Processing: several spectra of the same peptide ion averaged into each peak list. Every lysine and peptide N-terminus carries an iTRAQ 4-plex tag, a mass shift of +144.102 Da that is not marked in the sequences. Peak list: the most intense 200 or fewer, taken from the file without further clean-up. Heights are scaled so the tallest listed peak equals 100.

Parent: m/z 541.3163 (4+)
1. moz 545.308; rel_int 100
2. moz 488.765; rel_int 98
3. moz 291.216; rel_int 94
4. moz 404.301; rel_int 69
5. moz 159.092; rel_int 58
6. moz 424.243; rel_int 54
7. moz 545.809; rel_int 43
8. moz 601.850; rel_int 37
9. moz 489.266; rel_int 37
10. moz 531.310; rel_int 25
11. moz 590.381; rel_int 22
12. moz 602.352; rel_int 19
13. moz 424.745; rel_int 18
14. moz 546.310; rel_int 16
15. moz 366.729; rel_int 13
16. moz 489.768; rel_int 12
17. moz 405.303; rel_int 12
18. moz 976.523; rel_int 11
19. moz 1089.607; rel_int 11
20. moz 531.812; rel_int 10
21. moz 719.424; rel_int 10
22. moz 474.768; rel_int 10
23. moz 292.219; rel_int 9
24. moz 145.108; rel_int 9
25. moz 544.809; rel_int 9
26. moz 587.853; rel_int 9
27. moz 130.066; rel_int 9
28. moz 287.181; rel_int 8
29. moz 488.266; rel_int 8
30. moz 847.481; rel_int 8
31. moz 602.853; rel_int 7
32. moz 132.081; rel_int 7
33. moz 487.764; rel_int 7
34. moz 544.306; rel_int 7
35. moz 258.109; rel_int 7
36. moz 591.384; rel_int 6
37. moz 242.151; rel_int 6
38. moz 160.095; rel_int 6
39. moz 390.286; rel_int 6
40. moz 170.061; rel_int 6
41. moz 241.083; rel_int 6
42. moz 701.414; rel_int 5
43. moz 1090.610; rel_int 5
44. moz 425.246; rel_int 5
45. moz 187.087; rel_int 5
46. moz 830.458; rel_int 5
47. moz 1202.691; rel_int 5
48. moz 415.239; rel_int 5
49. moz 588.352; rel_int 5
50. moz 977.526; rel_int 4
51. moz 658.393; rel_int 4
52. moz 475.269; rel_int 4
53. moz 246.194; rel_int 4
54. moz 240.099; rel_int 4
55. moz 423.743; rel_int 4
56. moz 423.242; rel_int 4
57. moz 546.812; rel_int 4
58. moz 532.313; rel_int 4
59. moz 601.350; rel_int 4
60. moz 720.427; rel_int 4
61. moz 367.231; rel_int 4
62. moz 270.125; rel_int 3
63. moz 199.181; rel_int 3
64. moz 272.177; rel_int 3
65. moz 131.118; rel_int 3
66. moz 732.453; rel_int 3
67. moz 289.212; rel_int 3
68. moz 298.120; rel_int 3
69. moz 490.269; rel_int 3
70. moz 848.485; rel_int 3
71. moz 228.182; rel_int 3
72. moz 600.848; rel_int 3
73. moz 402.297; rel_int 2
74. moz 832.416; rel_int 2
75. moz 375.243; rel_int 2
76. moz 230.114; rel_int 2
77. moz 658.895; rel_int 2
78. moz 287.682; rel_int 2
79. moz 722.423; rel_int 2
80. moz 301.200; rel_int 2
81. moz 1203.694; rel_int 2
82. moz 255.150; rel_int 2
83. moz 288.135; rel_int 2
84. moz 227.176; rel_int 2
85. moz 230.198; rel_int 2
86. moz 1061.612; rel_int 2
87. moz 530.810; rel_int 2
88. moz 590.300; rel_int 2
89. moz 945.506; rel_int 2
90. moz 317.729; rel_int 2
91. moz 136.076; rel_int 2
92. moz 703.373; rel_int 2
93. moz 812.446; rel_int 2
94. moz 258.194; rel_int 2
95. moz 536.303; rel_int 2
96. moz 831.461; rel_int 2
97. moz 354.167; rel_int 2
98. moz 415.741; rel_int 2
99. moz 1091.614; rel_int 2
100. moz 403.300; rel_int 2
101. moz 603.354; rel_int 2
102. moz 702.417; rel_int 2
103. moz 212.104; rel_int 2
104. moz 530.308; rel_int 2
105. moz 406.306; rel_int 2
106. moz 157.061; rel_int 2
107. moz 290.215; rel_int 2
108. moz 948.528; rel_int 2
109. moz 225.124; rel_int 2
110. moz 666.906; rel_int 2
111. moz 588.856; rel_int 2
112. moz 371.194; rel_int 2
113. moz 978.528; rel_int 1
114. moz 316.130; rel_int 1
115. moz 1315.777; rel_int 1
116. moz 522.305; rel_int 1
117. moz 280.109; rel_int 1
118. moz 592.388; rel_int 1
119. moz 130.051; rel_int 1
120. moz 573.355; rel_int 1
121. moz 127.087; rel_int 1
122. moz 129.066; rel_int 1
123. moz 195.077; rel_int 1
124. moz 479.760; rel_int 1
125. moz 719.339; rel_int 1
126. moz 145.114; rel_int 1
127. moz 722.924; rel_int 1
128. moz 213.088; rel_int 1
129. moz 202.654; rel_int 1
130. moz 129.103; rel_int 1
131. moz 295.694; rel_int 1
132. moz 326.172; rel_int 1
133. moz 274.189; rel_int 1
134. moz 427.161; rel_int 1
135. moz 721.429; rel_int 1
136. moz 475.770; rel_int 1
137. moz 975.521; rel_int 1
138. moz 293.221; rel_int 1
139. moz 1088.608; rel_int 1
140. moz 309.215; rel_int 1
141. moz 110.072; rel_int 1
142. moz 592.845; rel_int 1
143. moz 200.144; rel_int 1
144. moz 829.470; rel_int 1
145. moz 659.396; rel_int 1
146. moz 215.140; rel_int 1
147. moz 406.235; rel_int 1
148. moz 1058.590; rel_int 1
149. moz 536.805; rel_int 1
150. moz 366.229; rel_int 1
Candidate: LSKDDELLLQEWLK
Estimated confidence: very high, 99%
Other candidates: none
Modified residues: only the fixed ones | Chemical formula: C91[13C]9H164N21[15N]3O28 | Monoisotopic mass: 2161.2360 Da | Share of listed intensity explained: 80% | Species: Plasmodium falciparum | Residues the ladder does not order: S2-K3
Peak labels:
545.308	b7 2+
488.765	b6 2+
291.216	y1
404.301	y2
159.092	imm(W)
424.243	b5 2+
545.809	b7 2+ M+1
601.850	b8 2+
489.266	b6 2+ M+1
590.381	y3
602.352	b8 2+ M+1
424.745	b5 2+ M+1
546.310	b7 2+ M+2
366.729	b4 2+
489.768	b6 2+ M+2
405.303	y2 M+1
976.523	b6
1089.607	b7
719.424	y4
292.219	y1 M+1
145.108	intact tag
287.181	y3-NH3 2+
847.481	b5
602.853	b8 2+ M+2
258.109	internal QE
591.384	y3 M+1
242.151	internal LQ
160.095	imm(W) M+1
701.414	y4-H2O
1090.610	b7 M+1
425.246	b5 2+ M+2
830.458	b5-NH3
1202.691	b8
415.239	b5-H2O 2+
977.526	b6 M+1
658.393	b9 2+
475.269	internal SKD
240.099	internal QE-H2O
546.812	b7 2+ M+3
720.427	y4 M+1
367.231	b4 2+ M+1
199.181	internal LL-CO
732.453	b4
298.120	internal EW-H2O
490.269	b6 2+ M+3
848.485	b5 M+1
230.114	internal QE-CO
658.895	b9 2+ M+1
287.682	y3-NH3 2+ M+1
722.423	b10 2+
1203.694	b8 M+1
288.135	internal EW-CO
227.176	internal LL
230.198	a1
1061.612	a7
590.300	internal SKDD
258.194	b1
536.303	b7-H2O 2+
831.461	b5-NH3 M+1
415.741	b5-H2O 2+ M+1
1091.614	b7 M+2
603.354	b8 2+ M+3
702.417	y4-H2O M+1
406.306	y2 M+2
948.528	a6
371.194	internal LQE
978.528	b6 M+2
316.130	internal EW
1315.777	b9
592.388	y3 M+2
573.355	y3-NH3
479.760	b6-H2O 2+
722.924	b10 2+ M+1
202.654	y2 2+
295.694	y3 2+
274.189	y1-NH3
721.429	parent 3+
293.221	y1 M+2
309.215	b3 2+
592.845	b8-H2O 2+
829.470	b5-H2O
659.396	b9 2+ M+2
536.805	b7-H2O 2+ M+1

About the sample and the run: The biological material was derived from Plasmodium falciparum. Fragmentation method: HCD.